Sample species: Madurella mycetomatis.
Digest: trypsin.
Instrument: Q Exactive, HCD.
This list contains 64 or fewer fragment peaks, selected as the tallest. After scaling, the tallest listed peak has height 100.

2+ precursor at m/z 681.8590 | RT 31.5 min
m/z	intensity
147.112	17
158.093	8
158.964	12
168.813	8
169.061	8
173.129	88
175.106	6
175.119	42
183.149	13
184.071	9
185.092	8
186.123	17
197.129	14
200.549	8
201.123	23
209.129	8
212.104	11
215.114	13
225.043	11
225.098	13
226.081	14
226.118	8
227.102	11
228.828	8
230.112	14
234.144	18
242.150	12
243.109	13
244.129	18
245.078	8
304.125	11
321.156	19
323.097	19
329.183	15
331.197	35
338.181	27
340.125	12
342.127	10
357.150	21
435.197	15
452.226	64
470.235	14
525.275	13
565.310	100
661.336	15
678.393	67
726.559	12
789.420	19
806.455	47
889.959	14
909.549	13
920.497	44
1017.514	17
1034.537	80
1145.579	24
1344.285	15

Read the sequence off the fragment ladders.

The precursor appears at m/z 681.8590 with charge 2+; its neutral mass is 1361.703 Da.

y series, reading in from the C-terminus, initial value water plus a proton (19.018):
y1 175.119: +156.101 = R
y2 338.181: +163.062 = Y
y3 452.226: +114.045 = N
y4 565.310: +113.084 = L/I
y5 678.393: +113.083 = L/I
y6 806.455: +128.062 = Q
y7 920.497: +114.042 = N
y8 1034.537: +114.040 = N
What is left from the last y ion to MH+: 328.17 = a gap of unknown composition

Stepping through the b ions from the N-terminus, beginning from a proton (1.007):
b2 201.123: +200.116 = a gap (could be L/I + S, or T + V, in either order)
b3 329.183: +128.060 = Q

Together the steps give [200.116 Da]QNNQLLNYR, with each open stretch written as its mass. Mass does not tell L from I, so L stands for either.

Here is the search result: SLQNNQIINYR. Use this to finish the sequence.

SL weighs 200.116, for the gap of 200.116.
Peptide mass: 1361.705 Da (calculated).

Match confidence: 99%
Peak identities: 158.093 is y1-NH3, 173.129 is a2, 175.119 is y1, 201.123 is b2, 215.114 is internal-QN-CO, 242.150 is internal-LQ, 243.109 is internal-QN, 321.156 is y2-NH3, 329.183 is b3, 338.181 is y2, 357.150 is internal-QNN, 435.197 is y3-NH3, 452.226 is y3, 470.235 is internal-LQNN, 565.310 is y4, 678.393 is y5, 789.420 is y6-NH3, 806.455 is y6, 920.497 is y7, 1017.514 is y8-NH3, 1034.537 is y8, 1145.579 is y9-NH3